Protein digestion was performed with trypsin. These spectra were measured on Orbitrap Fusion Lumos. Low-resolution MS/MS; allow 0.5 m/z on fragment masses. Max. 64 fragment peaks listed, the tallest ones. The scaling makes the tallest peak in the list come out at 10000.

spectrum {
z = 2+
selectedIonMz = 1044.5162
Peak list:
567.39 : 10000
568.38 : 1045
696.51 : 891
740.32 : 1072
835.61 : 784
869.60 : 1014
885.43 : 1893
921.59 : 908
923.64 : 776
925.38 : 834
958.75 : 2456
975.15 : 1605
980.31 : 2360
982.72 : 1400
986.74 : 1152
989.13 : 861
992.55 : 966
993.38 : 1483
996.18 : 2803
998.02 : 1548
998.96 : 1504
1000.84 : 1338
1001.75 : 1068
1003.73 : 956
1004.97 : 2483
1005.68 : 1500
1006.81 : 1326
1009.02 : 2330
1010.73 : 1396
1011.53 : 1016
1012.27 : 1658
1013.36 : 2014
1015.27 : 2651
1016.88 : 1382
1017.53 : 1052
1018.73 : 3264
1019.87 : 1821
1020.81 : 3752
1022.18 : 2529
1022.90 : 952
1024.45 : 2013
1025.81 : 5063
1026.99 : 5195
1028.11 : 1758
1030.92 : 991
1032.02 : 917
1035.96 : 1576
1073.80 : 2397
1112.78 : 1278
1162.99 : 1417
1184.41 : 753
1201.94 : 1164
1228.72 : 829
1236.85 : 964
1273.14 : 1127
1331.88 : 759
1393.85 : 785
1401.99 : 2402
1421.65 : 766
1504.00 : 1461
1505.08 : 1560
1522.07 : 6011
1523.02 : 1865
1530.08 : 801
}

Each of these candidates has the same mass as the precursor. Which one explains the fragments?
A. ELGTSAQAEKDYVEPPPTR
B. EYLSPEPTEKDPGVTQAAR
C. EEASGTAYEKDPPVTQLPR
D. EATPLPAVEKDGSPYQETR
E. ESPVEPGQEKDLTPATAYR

Answer: A, ELGTSAQAEKDYVEPPPTR.

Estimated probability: 99%
Interpreted peaks:
- y5, 567.39
- y6, 696.51
- y8, 958.75
- y9, 1073.80
- y10, 1201.94
- y12, 1401.99
- y13, 1530.08
- y17 2+, 923.64
- y18 2+, 980.31
- b14, 1522.07
- y15-H2O 2+, 835.61
- b9-H2O, 869.60
- b11-H2O, 1112.78
- b14-H2O, 1504.00
- precursor-H2O 2+, 1035.96
- y5 iso1, 568.38
- b14 iso1, 1523.02